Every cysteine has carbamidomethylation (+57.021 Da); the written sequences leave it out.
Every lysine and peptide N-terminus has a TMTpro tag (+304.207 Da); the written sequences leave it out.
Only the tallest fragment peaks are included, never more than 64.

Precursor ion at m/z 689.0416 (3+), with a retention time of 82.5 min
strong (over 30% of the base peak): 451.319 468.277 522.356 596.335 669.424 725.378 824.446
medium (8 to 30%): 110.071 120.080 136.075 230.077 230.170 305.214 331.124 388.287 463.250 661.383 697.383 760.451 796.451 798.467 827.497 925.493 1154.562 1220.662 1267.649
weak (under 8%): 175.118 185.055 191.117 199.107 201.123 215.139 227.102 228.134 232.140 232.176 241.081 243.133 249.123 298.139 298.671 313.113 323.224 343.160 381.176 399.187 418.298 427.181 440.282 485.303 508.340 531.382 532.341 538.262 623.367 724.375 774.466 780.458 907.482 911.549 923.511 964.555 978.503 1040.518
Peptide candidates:
#1 YQEVTN(+0.98)NLEFAK (85%)
#2 YQEVTNN(+0.98)LEFAK (15%)
Theoretical neutral mass: 2064.1025 Da | Precursor mass error: +0.2 ppm | Explained intensity: 73% | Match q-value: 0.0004 | Organism: Mus musculus | Neutral mass: 2064.103 Da | Order not shown by the fragments: none
Labelled peaks under the best match: 120.080 [Imm-F] | 136.075 [Imm-Y] | 201.123 [internal VT] | 215.139 [internal LE-CO] | 228.134 [internal NL] | 230.077 [internal N(+0.98)N] | 243.133 [internal LE] | 305.214 [cleaved tag] | 313.113 [internal TN(+0.98)N-H2O] | 331.124 [internal TN(+0.98)N] | 343.160 [internal N(+0.98)NL] | 440.282 [a1] | 451.319 [y1] | 468.277 [b1] | 522.356 [y2] | 596.335 [b2] | 669.424 [y3] | 697.383 [a3] | 725.378 [b3] | 780.458 [y4-H2O] | 796.451 [a4] | 798.467 [y4] | 824.446 [b4] | 907.482 [b5-H2O] | 911.549 [y5] | 925.493 [b5] | 1040.518 [b6] | 1154.562 [b7] | 1267.649 [b8]

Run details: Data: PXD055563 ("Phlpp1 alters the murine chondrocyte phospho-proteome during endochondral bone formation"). Origin (species): Mus musculus. Recorded for this sample: material: chondrocytes; extract: total protein (unenriched); fraction: 10. Peptides were generated by digestion with trypsin. The data come from Orbitrap Fusion Lumos.